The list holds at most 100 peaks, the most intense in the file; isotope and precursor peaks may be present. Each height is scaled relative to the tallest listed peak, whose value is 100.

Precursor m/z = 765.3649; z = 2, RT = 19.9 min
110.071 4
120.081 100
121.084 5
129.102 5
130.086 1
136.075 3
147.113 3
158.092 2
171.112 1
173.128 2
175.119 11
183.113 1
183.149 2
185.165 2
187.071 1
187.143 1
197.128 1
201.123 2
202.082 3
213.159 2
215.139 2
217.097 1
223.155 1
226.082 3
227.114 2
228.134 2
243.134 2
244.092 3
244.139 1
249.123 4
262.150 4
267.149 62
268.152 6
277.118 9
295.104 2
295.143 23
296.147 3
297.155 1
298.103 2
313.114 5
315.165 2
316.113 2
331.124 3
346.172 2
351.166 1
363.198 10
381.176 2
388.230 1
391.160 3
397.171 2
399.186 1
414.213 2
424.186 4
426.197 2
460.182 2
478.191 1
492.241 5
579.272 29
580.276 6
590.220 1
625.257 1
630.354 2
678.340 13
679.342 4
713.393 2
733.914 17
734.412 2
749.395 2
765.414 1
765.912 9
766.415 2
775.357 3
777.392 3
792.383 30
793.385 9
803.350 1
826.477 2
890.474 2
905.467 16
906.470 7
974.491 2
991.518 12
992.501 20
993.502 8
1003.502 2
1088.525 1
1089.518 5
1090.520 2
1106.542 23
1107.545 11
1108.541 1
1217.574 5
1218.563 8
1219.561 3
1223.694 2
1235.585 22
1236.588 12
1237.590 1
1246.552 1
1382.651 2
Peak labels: F immonium = 120.081; F immonium isotope = 121.084; y1-NH3 = 158.092; internal SL-CO = 173.128; y1 = 175.119; internal SL-H2O = 183.113; internal SL = 201.123; internal NS = 202.082; internal EN-H2O = 226.082; internal LN = 228.134; internal EN = 244.092; y2-H2O = 244.139; internal FE-CO = 249.123; y2 = 262.150; a2 = 267.149; a2 isotope = 268.152; internal FE = 277.118; b2 = 295.143; b2 isotope = 296.147; internal NSL-H2O = 297.155; internal ENS-H2O = 313.114; internal NSL = 315.165; internal ENS = 331.124; y3-NH3 = 346.172; y3 = 363.198; internal FEN = 391.160; b3 = 424.186; internal FENS = 478.191; y4 = 492.241; y5 = 579.272; y5 isotope = 580.276; b5 = 625.257; y6 = 678.340; y6 isotope = 679.342; y7-NH3 = 775.357; y7 = 792.383; y7 isotope = 793.385; y8 = 905.467; y8 isotope = 906.470; y9-H2O = 974.491; y9 = 992.501; y9 isotope = 993.502; y10-H2O = 1088.525; y10-NH3 = 1089.518; y10-NH3 isotope = 1090.520; y10 = 1106.542; y10 isotope = 1107.545; y10 2nd isotope = 1108.541; y11-H2O = 1217.574; y11-NH3 = 1218.563; y11-NH3 isotope = 1219.561; y11 = 1235.585; y11 isotope = 1236.588; y11 2nd isotope = 1237.590; y12 = 1382.651
Match: FFENSLNVSETSR
ID confidence: 0.99
Alternatives: none close
Molecular formula: C66H100N18O24 | Calculated mass: 1528.7158 Da | Precursor mass error: -0.4 ppm | Explained intensity: 81% | Backbone bonds with an ion: 12 of 12 | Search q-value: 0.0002 | Taxon: Thermoclostridium stercorarium

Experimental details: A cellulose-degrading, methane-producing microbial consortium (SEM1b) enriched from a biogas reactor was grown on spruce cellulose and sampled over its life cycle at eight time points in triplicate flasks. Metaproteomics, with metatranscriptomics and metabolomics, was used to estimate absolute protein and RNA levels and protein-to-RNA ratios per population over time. The sample: organism: SEM1b microbial consortium (Ruminiclostridium thermocellum, Coprothermobacter proteolyticus, Methanothermobacter thermautotrophicus and others); material: cells from culture; medium: spruce cellulose medium; time: 18 h. Cleaved with trypsin. MS/MS on Q Exactive, fragmentation by HCD.